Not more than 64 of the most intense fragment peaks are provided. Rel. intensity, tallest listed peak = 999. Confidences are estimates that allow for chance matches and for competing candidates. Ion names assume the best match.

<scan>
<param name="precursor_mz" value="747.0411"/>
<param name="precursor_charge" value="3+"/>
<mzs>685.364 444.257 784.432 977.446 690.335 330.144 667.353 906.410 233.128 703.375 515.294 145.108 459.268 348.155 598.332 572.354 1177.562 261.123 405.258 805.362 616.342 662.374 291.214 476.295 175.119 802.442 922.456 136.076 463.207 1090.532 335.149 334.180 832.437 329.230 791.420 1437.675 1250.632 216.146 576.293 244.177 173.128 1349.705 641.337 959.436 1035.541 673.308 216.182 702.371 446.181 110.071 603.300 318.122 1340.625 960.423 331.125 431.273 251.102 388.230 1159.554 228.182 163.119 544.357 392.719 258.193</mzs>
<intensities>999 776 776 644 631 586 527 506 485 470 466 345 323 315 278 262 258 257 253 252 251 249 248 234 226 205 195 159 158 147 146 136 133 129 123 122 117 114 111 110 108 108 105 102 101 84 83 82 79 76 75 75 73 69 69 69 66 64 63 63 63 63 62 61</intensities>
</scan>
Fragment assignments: 175.119 y1, 335.149 y2, 463.207 y3, 576.293 y4, 690.335 y5, 805.362 y6, 906.410 y7, 977.446 y8, 1090.532 y9, 1177.562 y10, 1340.625 y11, 1437.675 y12, 216.146 b1, 329.230 b2, 444.257 b3, 515.294 b4, 616.342 b5, 703.375 b6, 802.442 b7, 318.122 y2-NH3, 446.181 y3-NH3, 673.308 y5-NH3, 959.436 y8-H2O, 960.423 y8-NH3, 1159.554 y10-H2O, 598.332 b5-H2O, 685.364 b6-H2O, 784.432 b7-H2O, 233.128 int(PY-CO), 251.102 int(YS), 261.123 int(PY), 330.144 int(PYS-H2O), 331.125 int(TDN), 348.155 int(PYS), 136.076 imm Y, 145.108 whole tag
First choice: (itraq4)-ALDATSVPYSIATDNLQC(cam)R (prob. 99%)
PTMs: an iTRAQ 4-plex tag on the N-terminus and carbamidomethylation on C18 | Monoisotopic mass: 2238.1072 Da | Explained intensity: 72% | Bond coverage: 18 of 18 | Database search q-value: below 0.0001 | Source protein: Tektin-4 (Tekt4, Q149S1) | Position in protein: 141-159 | Organism: Mus musculus | Precursor neutral mass: 2238.101 Da

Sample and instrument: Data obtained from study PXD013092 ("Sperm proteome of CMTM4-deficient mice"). Sample species: Mus musculus. Sample conditions: material: sperm; itraq mix: Cmtm4 knockout and wild type. Proteins were subjected to digestion with trypsin. MS used: Q Exactive.